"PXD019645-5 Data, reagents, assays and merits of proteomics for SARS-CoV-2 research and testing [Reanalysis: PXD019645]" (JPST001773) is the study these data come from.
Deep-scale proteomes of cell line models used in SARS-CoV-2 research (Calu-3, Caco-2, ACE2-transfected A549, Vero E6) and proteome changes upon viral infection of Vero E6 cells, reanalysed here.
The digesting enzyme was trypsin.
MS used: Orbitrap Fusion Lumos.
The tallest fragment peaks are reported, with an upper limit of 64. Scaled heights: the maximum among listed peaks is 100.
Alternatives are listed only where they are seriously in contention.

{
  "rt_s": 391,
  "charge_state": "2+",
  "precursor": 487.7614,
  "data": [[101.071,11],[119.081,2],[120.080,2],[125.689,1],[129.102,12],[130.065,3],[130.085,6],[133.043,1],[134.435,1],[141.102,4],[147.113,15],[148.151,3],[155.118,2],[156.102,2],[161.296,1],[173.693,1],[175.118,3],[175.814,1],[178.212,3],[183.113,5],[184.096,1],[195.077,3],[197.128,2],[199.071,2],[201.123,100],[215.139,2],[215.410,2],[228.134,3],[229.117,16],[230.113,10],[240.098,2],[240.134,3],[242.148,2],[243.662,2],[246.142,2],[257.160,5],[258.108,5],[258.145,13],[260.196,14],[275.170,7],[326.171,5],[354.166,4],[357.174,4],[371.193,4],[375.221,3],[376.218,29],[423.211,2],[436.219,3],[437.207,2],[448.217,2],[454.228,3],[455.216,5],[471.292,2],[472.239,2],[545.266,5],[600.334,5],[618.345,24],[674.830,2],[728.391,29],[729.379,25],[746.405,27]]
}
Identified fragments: y1 +K at 147.113; y2 +Q at 275.170; y3 +T at 376.218; y5 +EI at 618.345; y6 +Q at 746.405; b2 +DL at 229.117; b3 +Q at 357.174; y1-H2O at 129.102; y1-NH3 at 130.085; y2-H2O at 257.160; y2-NH3 at 258.145; y4-H2O at 471.292; y5-H2O at 600.334; y6-H2O at 728.391; y6-NH3 at 729.379; a2 at 201.123; internal IT-H2O at 197.128; internal IT at 215.139; internal TQ at 230.113; internal QE-H2O at 240.098; internal LQ at 242.148; internal QE at 258.108; internal LQE at 371.193; internal QEIT at 472.239; imm. Q at 101.071
Peptide: DLQEITQK, 95%
Modified residues: none
Theoretical neutral mass: 973.5080 Da
Precursor mass error: +0.2 ppm
Measured neutral mass: 973.508 Da
Stretches of unproven order: D1-L2, E4-I5